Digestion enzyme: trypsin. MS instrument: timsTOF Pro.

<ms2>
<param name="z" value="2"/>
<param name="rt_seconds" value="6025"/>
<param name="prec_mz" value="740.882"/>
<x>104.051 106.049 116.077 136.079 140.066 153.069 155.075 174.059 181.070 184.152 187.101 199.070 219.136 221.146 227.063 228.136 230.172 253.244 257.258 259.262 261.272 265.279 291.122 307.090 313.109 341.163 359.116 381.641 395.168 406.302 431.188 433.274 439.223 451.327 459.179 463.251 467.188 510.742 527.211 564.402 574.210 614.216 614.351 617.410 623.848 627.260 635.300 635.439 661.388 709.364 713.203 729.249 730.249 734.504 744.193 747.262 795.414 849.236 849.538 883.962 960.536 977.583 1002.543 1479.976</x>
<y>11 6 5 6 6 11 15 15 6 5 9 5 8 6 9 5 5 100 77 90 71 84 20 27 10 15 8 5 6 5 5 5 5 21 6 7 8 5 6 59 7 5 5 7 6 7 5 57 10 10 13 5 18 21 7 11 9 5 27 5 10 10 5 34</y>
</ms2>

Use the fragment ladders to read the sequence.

Precursor (2+) at m/z 740.882: neutral mass 1479.749 Da.

y series read C-terminus first; origin at water plus a proton (19.018):
y1 451.327: +432.309 = K(+304.21)
y2 564.402: +113.075 = L/I
y3 635.439: +71.037 = A
y4 734.504: +99.065 = V
y5 849.538: +115.034 = D
y6 977.583: +128.045 = Q
Subtract the last y ion from the whole peptide (MH+): 503.17 = an unread stretch

Reading from the N-terminal end, the b series starts at a proton (1.007):
b1 174.059: +173.052 = M with the terminal +42.01
b 747.262: +573.203 = an unread stretch

The complement of y 977.583 lies 330.12 from b 174.059: an unread stretch

Together the steps give [Acetyl]-M<330.12>QDVALK[TMTpro], with each open stretch written as its mass. Leu and Ile weigh the same, so both are written L.

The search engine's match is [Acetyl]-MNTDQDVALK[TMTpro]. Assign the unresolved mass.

- NTD: calculated 330.118, observed 330.12
Peptide mass: 1479.756 Da (calculated).

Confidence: firm, 99%
Fragment assignments: 104.051 M immonium, 174.059 b1, 451.327 y1, 564.402 y2, 614.216 b5-H2O, 635.439 y3, 729.249 b6-H2O, 730.249 b6-NH3, 734.504 y4, 747.262 b6, 849.538 y5, 977.583 y6